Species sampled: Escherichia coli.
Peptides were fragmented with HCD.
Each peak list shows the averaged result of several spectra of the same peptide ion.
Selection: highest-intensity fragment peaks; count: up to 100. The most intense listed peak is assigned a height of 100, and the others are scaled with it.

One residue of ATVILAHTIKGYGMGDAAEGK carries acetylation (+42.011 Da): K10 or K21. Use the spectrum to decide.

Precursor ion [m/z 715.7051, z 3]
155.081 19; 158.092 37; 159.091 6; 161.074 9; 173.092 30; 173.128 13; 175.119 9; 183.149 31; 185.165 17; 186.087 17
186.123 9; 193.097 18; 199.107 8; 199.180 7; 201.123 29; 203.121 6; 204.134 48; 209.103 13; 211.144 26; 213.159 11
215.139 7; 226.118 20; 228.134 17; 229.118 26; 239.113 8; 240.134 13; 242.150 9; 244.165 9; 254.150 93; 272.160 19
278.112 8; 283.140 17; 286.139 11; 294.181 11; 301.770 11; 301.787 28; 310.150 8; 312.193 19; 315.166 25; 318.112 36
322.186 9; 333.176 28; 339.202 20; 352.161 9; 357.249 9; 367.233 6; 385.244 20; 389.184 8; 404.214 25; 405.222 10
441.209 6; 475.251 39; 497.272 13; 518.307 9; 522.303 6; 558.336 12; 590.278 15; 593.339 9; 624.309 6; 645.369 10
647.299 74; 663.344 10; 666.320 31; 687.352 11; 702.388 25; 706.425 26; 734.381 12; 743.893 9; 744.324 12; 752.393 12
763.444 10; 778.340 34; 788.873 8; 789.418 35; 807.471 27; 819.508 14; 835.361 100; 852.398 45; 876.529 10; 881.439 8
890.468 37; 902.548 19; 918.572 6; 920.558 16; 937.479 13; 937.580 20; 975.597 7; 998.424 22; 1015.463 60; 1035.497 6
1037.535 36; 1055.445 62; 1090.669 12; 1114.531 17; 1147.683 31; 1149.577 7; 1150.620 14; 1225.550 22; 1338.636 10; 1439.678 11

The peptide is ATVILAHTIK[Acetyl]GYGMGDAAEGK; the site is K10. The assignment to K10 agrees with y7 at 647.299, y9 at 835.361 and y11 at 1055.445, while the assignment to K21 does not.

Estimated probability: 99%
Fragment matches:
y2	204.134
y3	333.176
y4	404.214
y5	475.251
y6	590.278
y7	647.299
y8	778.340
y9	835.361
y10	998.424
y11	1055.445
y12	1225.550
y13	1338.636
y14	1439.678
y15^2+	788.873
y18^2+	937.479
y20^2+	1037.535
b2	173.092
b3	272.160
b4	385.244
b7	706.425
b8	807.471
b9	920.558
b10	1090.669
b11	1147.683
y2-H2O	186.123
y3-H2O	315.166
b2-H2O	155.081
b3-H2O	254.150
b4-H2O	367.233
b9-H2O	902.548
a3	244.165
a4	357.249
internal TV-CO	173.128
internal VI-CO	185.165
internal TV	201.123
internal AH	209.103
internal VI	213.159
internal TI	215.139
internal K[Acetyl]G	228.134
internal HT	239.113
internal GYG	278.112
internal AHT	310.150
internal LAH	322.186
internal HTIK[Acetyl]	522.303
y4 M+1	405.222